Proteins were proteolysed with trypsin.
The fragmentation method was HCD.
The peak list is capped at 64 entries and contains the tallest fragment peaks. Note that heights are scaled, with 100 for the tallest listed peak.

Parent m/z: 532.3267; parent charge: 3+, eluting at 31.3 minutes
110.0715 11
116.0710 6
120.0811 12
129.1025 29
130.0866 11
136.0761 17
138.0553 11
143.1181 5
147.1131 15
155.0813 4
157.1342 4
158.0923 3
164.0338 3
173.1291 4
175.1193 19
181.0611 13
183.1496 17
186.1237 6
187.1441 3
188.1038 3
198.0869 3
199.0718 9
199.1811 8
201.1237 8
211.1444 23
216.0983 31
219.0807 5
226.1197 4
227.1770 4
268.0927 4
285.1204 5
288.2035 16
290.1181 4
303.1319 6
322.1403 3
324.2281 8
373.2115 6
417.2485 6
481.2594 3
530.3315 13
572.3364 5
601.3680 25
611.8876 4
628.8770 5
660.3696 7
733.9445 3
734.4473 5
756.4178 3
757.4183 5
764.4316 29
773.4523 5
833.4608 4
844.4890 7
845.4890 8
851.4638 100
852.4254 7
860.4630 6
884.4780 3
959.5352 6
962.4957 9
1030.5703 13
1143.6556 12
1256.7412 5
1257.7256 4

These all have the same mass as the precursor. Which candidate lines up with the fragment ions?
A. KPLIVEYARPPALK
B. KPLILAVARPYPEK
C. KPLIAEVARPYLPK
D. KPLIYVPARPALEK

B = KPLILAVARPYPEK. Count the b and y ions that match: 6 for A, 11 for B, 8 for C and 6 for D.

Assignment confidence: 0.99
Peak identities: 147.1131 -> y_1; 373.2115 -> y_3; 860.4630 -> y_7; 959.5352 -> y_8; 1030.5703 -> y_9; 1143.6556 -> y_10; 572.3364 -> y_10++; 1256.7412 -> y_11; 628.8770 -> y_11++; 733.9445 -> y_13++; 611.8876 -> b_11++; 129.1025 -> y_1-H2O; 130.0866 -> y_1-NH3; 136.0761 -> immonium Y; 734.4473 -> y_13++ M+1